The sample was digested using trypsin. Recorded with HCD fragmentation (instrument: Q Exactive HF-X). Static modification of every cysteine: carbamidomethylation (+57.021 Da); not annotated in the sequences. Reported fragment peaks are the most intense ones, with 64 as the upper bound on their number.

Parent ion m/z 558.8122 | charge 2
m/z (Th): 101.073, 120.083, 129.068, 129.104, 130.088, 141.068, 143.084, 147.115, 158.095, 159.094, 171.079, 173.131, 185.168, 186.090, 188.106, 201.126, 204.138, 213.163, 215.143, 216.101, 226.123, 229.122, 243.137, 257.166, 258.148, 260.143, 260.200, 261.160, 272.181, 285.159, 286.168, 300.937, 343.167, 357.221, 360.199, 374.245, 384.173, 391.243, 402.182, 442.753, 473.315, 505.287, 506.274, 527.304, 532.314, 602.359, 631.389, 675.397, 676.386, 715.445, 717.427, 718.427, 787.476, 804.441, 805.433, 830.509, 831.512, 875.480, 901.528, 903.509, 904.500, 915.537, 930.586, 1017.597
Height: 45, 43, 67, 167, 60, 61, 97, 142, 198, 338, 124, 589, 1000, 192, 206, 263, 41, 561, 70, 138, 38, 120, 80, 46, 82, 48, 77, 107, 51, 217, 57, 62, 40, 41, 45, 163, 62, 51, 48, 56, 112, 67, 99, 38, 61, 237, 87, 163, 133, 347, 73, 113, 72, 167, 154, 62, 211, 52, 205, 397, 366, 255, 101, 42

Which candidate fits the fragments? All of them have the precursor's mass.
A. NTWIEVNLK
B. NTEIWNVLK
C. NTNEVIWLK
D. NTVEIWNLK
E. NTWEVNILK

A, peptide NTWIEVNLK. Ion types: b and y; matched: 9 for A, 5 for B, 5 for C, 5 for D and 6 for E.

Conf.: secure
Peak annotations: 147.115 (y1+), 260.200 (y2+), 374.245 (y3+), 473.315 (y4+), 602.359 (y5+), 715.445 (y6+), 901.528 (y7+), 216.101 (b2+), 402.182 (b3+), 129.104 (y1-H2O+), 130.088 (y1-NH3+), 357.221 (y3-NH3+), 442.753 (y7-NH3++), 384.173 (b3-H2O+), 188.106 (a2+), 343.167 (internal EVN), 159.094 (imm W)
Probably co-isolated: NAVLTLELGGK [z=2] - 186.090 (b2+), 204.138 (y2+), 261.160 (y3+), 285.159 (b3+), 717.427 (y7+), 830.509 (y8+)